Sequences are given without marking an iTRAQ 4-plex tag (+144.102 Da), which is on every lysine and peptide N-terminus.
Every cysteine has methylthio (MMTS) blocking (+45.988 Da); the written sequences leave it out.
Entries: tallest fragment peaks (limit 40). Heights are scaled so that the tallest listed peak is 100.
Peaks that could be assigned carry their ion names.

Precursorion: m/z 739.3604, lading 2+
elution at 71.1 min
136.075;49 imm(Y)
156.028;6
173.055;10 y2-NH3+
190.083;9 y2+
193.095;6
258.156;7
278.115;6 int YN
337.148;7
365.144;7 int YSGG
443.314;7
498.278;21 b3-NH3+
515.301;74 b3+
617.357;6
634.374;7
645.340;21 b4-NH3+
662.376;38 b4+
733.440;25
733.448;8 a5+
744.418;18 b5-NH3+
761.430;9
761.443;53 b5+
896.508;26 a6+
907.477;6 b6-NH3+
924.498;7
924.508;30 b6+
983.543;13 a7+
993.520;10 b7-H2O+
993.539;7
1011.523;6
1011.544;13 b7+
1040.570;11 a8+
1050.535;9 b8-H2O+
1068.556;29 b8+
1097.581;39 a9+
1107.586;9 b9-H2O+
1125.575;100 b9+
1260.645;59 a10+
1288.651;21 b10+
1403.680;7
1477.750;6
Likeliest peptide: RVDFVYSGGYNG (prob. 0.99)
Chemical formula: C64[13C]3H96N17[15N]O20 | Monoisotopic mass: 1476.7119 Da | Share of listed intensity explained: 86% | Bonds covered: 8 of 11 | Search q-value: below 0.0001 | From protein: Peptidoglycan-associated lipoprotein (pal, A0A2W1KF99) | Location: 181-192 | Organism: Acidithiobacillus ferrooxidans

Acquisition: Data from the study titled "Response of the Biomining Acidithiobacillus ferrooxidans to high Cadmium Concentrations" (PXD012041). Sample: Acidithiobacillus ferrooxidans ATCC 53993. Conditions of this sample: strain: ATCC 53993; material: cells; itraq mix: control (114), adapted to 100 mM CdSO4 (115), 60 min shock in 75 mM CdSO4 (116). The proteins had been digested by trypsin. The measurements were made on TripleTOF 5600.